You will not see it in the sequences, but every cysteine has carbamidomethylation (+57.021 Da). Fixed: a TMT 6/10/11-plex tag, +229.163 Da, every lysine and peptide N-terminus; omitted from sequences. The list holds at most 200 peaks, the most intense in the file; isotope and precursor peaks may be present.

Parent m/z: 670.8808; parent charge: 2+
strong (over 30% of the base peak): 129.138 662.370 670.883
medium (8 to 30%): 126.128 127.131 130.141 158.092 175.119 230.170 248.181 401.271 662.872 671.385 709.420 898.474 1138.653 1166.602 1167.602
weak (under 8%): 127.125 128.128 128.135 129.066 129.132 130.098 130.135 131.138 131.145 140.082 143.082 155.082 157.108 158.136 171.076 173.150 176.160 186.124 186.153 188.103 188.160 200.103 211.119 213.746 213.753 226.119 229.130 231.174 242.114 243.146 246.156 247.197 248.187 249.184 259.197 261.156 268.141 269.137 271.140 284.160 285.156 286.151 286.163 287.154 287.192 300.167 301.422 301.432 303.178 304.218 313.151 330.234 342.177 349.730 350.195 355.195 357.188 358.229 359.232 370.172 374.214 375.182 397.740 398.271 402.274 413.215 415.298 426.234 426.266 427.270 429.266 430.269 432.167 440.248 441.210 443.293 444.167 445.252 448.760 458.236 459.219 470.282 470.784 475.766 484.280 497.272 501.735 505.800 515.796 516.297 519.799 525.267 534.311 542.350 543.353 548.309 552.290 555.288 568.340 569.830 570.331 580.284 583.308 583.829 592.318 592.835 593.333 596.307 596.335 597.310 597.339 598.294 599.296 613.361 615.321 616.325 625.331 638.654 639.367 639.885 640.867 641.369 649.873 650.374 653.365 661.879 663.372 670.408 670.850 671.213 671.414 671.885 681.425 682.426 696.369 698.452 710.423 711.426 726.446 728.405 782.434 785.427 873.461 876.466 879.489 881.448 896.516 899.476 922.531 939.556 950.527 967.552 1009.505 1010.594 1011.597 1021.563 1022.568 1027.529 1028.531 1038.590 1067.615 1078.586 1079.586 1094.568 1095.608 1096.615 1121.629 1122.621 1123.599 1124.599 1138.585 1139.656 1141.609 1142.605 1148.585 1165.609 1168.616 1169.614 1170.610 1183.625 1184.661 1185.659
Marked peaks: 129.138 is tag reporter; 670.883 is precursor^2+; 662.370 is precursor-17^2+; 175.119 is y1; 898.474 is y10; 671.385 is precursor^2+ iso1; 126.128 is tag reporter; 709.420 is b5-17; 662.872 is precursor-17^2+ iso1; 230.170 is whole tag; 158.092 is y1-17; 127.131 is tag reporter; 130.141 is tag reporter; 615.321 is y7; 426.266 is b2-17; 443.293 is b2; 242.114 is int P(ox)GA; 128.135 is tag reporter; 596.335 is b4-17; 127.125 is tag reporter; 171.076 is int P(ox)G; 286.151 is y3-17; 131.145 is tag reporter; 899.476 is y10 iso1; 129.132 is tag reporter; 131.138 is tag reporter; 598.294 is y7-17; 130.135 is tag reporter; 313.151 is int P(ox)GAA; 128.128 is tag reporter; 698.452 is a5; 287.192 is b1; 548.309 is b10^2+; 441.210 is int P(ox)GAAGA; 374.214 is y4; 879.489 is b7-17; 950.527 is b8-17; 229.130 is y2-17; 1010.594 is a9; 484.280 is b8^2+; 939.556 is a8; 1021.563 is b9-17; 357.188 is y4-17; 157.108 is y1-18; 370.172 is int P(ox)GAAG; 303.178 is y3; 1095.608 is b10; 710.423 is b5-17 iso1; 519.799 is b9^2+; 246.156 is y2; 671.885 is precursor^2+ iso2; 726.446 is b5; 1078.586 is b10-17; 663.372 is precursor-17^2+ iso2; 881.448 is y10-17; 616.325 is y7 iso1; 525.267 is int P(ox)GLP(ox)GA; 1067.615 is a10; 200.103 is int GAA; 661.879 is precursor-18^2+; 785.427 is y9; 728.405 is y8; 896.516 is b7; 583.829 is b11^2+; 129.066 is int GA; 284.160 is int P(ox)GL; 1011.597 is a9 iso1; 967.552 is b8; 415.298 is a2; 231.174 is whole tag iso1; 259.197 is a1; 1096.615 is b10 iso1; 143.082 is int AA; 597.339 is b4-17 iso1; 271.140 is int AAGA; 355.195 is int LP(ox)GA; 427.270 is b2-17 iso1; 613.361 is b4; 1038.590 is b9; 440.248 is b7-17^2+; 1079.586 is b10-17 iso1; 287.154 is y3-17 iso1; 599.296 is y7-17 iso1; 445.252 is y5; 475.766 is b8-17^2+; 1022.568 is b9-17 iso1; 448.760 is b7^2+; 711.426 is b5-17 iso2
Candidate: GRP(ox)GLP(ox)GAAGAR 0.75; something else 0.25
Precursor neutral mass: 1339.747 Da

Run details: Sample source (organism): Mus musculus. The digestion used trypsin. For these measurements the instrument was Q Exactive HF and fragmentation was done by HCD.